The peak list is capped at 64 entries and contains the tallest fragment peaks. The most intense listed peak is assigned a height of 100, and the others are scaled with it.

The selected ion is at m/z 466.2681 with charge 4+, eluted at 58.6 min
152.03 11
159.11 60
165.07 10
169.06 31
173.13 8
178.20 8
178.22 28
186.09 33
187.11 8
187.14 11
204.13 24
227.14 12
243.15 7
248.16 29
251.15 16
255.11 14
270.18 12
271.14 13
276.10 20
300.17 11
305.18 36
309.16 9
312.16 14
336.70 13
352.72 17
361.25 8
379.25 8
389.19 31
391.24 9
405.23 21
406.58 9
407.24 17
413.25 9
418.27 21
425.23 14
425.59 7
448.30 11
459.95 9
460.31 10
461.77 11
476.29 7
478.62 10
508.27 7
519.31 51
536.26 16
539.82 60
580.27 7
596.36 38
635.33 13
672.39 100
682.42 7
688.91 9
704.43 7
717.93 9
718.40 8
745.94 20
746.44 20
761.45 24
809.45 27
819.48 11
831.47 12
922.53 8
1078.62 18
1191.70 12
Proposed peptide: GQSVGK[GG]LGVLHPDVITK
Estimated confidence: very strong
Modified residues: a diglycine remnant of ubiquitin on K6
Elemental formula: C82H140N24O25
Error: +0.6 ppm
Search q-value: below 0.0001
Protein's organism: Homo sapiens
Neutral mass: 1861.043 Da
Stretches of unproven order: G1-Q2, S3-V4, G8-V9, P12-D13, T16-K17
Peak labels: y6 at 672.39, y10^2+ at 539.82, int(SV-CO) at 159.11, y11^2+ at 596.36, b2 at 186.09, b2-NH3 at 169.06, y2 at 248.16, y7 at 809.45, y7^2+ at 405.23, y13^2+ iso1 at 746.44, y13^2+ at 745.94, y10 at 1078.62, int(GVLH) at 407.24, int(LH) at 251.15, b3-H2O at 255.11, int(PDV) at 312.16, y6^2+ at 336.70, int(LGV) at 270.18, y11 at 1191.70, int(GK[GG]) at 300.17, y8^2+ at 461.77, y12^3+ at 478.62, y4 at 460.31, int(GK[GG]L) at 413.25, y3 at 361.25, int(SV) at 187.11, y8 at 922.53

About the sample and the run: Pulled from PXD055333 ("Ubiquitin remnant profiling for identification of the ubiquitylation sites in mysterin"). Material from Homo sapiens was analysed. The sample: strain: HEK293T; material: cells; genotype: mysterin RING finger mutant (H4014N) overexpression; extract: K-ε-GG ubiquitin remnant peptide enrichment. enzyme=trypsin. Peptides were fragmented with HCD and the spectra were recorded on Orbitrap Fusion Lumos.